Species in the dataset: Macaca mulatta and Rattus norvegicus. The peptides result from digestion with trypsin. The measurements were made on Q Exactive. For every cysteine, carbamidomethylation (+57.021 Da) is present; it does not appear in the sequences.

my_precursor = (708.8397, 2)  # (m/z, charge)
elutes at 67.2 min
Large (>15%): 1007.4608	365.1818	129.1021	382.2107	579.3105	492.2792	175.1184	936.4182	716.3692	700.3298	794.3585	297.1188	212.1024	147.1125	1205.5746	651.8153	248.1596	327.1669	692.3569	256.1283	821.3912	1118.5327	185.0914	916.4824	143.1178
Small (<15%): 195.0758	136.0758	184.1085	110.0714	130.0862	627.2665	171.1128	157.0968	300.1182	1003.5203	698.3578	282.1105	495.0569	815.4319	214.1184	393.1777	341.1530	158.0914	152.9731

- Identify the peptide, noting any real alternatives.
  NPSDSTVHSPFTK
Assignment confidence: 99%

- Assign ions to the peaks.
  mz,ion
147.1125,y1
248.1596,y2
492.2792,y4
579.3105,y5
716.3692,y6
815.4319,y7
916.4824,y8
1003.5203,y9
1118.5327,y10
1205.5746,y11
651.8153,y12^2
212.1024,b2
129.1021,y1-H2O
130.0862,y1-NH3
698.3578,y6-H2O
195.0758,b2-NH3
282.1105,b3-NH3
627.2665,b12-NH3^2
184.1085,a2
700.3298,parent-NH3^2
157.0968,int PS-CO
185.0914,int PS
300.1182,int PSD
110.0714,imm. H

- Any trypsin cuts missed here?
  No missed sites.

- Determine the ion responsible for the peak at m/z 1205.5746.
  m/z 1205.5746 corresponds to y11, i.e. the last 11 residues (SDSTVHSPFTK), charge 1+.

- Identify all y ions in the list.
  y1, y2, y4, y5, y6, y7, y8, y9, y10, y11 and y12.

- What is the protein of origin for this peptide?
  Ubiquitin associated protein 2 like (UBAP2L, A0A5F8AAG3, Macaca mulatta), residues 408 to 420 (not unique: other genes encoding it, 1).